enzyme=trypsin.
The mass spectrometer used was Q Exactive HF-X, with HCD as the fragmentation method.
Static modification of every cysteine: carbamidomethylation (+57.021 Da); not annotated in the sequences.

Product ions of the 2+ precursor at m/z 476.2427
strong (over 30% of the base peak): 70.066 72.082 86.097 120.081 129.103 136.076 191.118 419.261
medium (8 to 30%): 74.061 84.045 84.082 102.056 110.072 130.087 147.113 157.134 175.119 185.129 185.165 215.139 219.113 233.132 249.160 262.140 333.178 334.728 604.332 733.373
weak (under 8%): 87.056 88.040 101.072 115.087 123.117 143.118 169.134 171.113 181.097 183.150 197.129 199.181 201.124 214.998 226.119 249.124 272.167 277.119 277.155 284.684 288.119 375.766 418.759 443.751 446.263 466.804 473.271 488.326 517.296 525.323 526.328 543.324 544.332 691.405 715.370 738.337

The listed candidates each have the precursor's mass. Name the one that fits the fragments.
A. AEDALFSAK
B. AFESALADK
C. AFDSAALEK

Answer: B
Count of matched b and y ions: 1 for A, 8 for B and 3 for C.

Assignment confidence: confident
Annotation:
84.045,imm. E-H2O
84.082,imm. K-NH3
86.097,imm. L/I
88.040,imm. D
102.056,imm. E
120.081,imm. F
129.103,y1-H2O
130.087,y1-NH3
147.113,y1
157.134,internal AL-CO
185.129,internal AL
191.118,a2
219.113,b2
249.124,internal FE-CO
262.140,y2
277.119,internal FE
288.119,internal ESA
333.178,y3
446.263,y4
517.296,y5
604.332,y6
715.370,y7-H2O
733.373,y7